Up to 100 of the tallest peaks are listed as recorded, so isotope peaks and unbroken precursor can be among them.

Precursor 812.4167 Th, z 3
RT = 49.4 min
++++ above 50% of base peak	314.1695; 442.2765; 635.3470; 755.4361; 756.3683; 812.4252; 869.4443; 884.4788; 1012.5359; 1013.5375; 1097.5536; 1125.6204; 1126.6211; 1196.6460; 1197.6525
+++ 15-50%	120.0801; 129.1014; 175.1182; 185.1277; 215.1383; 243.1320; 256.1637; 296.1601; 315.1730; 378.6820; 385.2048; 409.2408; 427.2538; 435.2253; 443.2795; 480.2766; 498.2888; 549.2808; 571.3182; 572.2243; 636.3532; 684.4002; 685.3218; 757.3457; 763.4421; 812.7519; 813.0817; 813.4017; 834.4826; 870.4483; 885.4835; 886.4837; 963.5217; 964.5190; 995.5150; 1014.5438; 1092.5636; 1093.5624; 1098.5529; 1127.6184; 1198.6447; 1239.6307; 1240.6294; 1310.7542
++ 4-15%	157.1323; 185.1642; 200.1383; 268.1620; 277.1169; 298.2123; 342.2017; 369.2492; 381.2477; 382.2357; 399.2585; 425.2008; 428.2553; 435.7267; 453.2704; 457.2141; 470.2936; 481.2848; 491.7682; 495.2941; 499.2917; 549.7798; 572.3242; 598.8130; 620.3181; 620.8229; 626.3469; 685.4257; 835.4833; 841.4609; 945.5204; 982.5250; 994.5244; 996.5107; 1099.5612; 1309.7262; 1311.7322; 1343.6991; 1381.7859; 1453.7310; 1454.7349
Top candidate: RGQDDIAILDVFEEAKPIYSR
Confidence: 0.99
Also possible: none close
Formula: C108H171N29O35; Error: -8.6 ppm; Matched intensity: 36%; Bond coverage: 13 of 20; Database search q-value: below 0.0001
Matched peaks:
- imm F, 120.0801
- y1, 175.1182
- internal IAI, 298.2123
- internal ILD, 342.2017
- b7(2+), 378.6820
- b8(2+), 435.2253
- b8(2+) M+1, 435.7267
- b4, 457.2141
- b9(2+), 491.7682
- b10(2+), 549.2808
- b10(2+) M+1, 549.7798
- b11(2+), 598.8130
- y10(2+), 620.3181
- y10(2+) M+1, 620.8229
- y5, 635.3470
- y5 M+1, 636.3532
- b6, 685.3218
- b7, 756.3683
- y6, 763.4421
- precursor(3+), 812.4252
- y7, 834.4826
- y7 M+1, 835.4833
- b8, 869.4443
- b8 M+1, 870.4483
- y8-H2O, 945.5204
- y8, 963.5217
- y8 M+1, 964.5190
- b9, 982.5250
- y9, 1092.5636
- y9 M+1, 1093.5624
- b10, 1097.5536
- b10 M+1, 1098.5529
- b10 M+2, 1099.5612
- y10, 1239.6307
- y10 M+1, 1240.6294
- b12, 1343.6991
- y12, 1453.7310
- y12 M+1, 1454.7349
Probable co-eluting peptide: ELALALQEALEPAVR (2+), giving b2 243.1320, b3 314.1695, b4 427.2538, y4 442.2765, b5 498.2888, y5 571.3182, y6 684.4002, y7 755.4361, y8 884.4788, y9 1012.5359, y10 1125.6204

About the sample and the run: Protein digestion was performed with trypsin. Setup: Orbitrap Exploris 480, HCD.